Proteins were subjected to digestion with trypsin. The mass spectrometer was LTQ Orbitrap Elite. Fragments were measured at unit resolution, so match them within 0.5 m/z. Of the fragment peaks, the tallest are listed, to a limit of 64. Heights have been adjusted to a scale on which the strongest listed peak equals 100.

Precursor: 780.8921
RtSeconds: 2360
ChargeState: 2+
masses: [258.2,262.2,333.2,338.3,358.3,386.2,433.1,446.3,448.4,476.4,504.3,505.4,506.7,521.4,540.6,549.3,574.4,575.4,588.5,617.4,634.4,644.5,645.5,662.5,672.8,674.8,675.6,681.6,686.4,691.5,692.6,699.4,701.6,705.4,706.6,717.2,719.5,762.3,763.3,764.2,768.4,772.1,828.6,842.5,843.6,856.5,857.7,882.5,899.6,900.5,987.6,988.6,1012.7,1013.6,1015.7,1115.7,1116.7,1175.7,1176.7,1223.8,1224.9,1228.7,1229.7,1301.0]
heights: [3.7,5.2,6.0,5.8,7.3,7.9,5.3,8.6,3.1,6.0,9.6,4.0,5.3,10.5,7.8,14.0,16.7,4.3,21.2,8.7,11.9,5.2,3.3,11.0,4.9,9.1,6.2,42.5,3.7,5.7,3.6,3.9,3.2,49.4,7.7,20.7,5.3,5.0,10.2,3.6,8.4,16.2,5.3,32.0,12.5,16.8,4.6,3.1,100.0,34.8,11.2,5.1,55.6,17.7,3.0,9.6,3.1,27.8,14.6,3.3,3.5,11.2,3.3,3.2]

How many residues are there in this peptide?
A total of 14 residues.

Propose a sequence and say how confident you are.
GAAWYLGHMQLASR
Match probability: 99%

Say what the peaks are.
[(262.2, "y2"), (333.2, "y3"), (446.3, "y4"), (574.4, "y5"), (705.4, "y6"), (842.5, "y7"), (899.6, "y8"), (1012.7, "y9"), (1175.7, "y10"), (588.5, "y10^2"), (681.6, "y11^2"), (717.2, "y12^2"), (386.2, "b4"), (549.3, "b5"), (662.5, "b6"), (719.5, "b7"), (856.5, "b8"), (987.6, "b9"), (1115.7, "b10"), (1228.7, "b11"), (882.5, "y8-NH3"), (644.5, "b6-H2O"), (701.6, "b7-H2O"), (358.3, "a4"), (521.4, "a5"), (634.4, "a6"), (691.5, "a7"), (772.1, "parent-H2O^2"), (575.4, "y5 iso1"), (706.6, "y6 iso1"), (843.6, "y7 iso1"), (857.7, "b8 iso1"), (900.5, "y8 iso1"), (988.6, "b9 iso1"), (1013.6, "y9 iso1"), (1116.7, "b10 iso1"), (1176.7, "y10 iso1"), (1229.7, "b11 iso1")]

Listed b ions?
b4, b5, b6, b7, b8, b9, b10 and b11.

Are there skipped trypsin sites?
No missed sites.

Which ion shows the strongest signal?
m/z 899.6 is due to y8, that is, the last 8 residues (GHMQLASR), charge 1+.